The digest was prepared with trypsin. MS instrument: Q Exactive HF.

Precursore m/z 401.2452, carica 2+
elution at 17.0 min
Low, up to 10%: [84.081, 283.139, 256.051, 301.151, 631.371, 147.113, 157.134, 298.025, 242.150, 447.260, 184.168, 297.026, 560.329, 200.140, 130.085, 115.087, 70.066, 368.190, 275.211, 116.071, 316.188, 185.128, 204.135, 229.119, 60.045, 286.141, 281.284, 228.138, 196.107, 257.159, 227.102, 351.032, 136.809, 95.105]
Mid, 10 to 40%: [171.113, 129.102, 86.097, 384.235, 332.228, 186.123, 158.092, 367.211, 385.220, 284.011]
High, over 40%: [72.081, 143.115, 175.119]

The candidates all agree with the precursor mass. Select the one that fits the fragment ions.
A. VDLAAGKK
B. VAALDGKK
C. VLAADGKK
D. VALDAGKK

Answer: B, VAALDGKK. Counting the matched b and y ions gives 3 for A, 8 for B, 4 for C and 6 for D.

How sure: 0.99
Assignments: 72.081: immonium V, 84.081: immonium K-NH3, 86.097: immonium L/I, 129.102: y1-H2O, 130.085: y1-NH3, 143.115: a2, 147.113: y1, 157.134: internal AL-CO, 171.113: b2, 185.128: internal AL, 186.123: internal GK, 229.119: internal LD, 242.150: b3, 275.211: y2, 286.141: internal LDG, 301.151: internal DGK, 316.188: y6++, 332.228: y3, 447.260: y4, 631.371: y6